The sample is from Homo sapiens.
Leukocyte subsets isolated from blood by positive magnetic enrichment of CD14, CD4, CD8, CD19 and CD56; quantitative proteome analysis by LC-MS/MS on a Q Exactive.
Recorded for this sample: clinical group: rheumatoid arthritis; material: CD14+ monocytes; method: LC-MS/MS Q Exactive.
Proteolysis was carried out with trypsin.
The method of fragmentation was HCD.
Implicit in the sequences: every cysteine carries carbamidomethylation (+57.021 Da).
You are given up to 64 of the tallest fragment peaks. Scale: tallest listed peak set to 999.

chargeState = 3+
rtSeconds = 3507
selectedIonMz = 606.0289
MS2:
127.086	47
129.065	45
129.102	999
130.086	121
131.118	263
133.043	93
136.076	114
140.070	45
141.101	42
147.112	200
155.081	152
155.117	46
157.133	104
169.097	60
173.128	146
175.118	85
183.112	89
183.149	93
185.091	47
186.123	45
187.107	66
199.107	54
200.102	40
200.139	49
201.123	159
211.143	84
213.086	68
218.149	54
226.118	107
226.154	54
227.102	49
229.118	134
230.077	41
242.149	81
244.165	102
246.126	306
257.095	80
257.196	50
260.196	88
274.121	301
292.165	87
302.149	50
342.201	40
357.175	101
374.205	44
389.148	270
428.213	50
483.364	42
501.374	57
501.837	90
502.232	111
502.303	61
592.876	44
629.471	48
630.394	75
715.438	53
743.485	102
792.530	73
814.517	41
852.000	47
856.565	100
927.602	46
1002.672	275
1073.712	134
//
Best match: ICLDLQAPLYKKIIK
Match probability: 99%
Molecular formula: C85H146N20O21S; Precursor mass error: -2.4 ppm; Backbone bonds with an ion: 11 of 14; Taxon: Homo sapiens; Measured neutral mass: 1815.065 Da; Residues whose order the peaks leave open: L5-Q6, P8-L9, K12-I13
Fragment assignments:
147.112,y1
260.196,y2
501.374,y4
629.471,y5
792.530,y6
1002.672,y8
501.837,y8²⁺
1073.712,y9
715.438,y12²⁺
852.000,y14²⁺
274.121,b2
502.232,b4
129.102,y1-H2O
130.086,y1-NH3
483.364,y4-H2O
592.876,y10-NH3²⁺
246.126,a2
342.201,int(LDL)
357.175,int(DLQ)
374.205,int(PLY)
389.148,int(CLD)
428.213,int(DLQA)
502.303,int(PLYK)
630.394,int(PLYKK)
133.043,imm(C(cam))
136.076,imm(Y)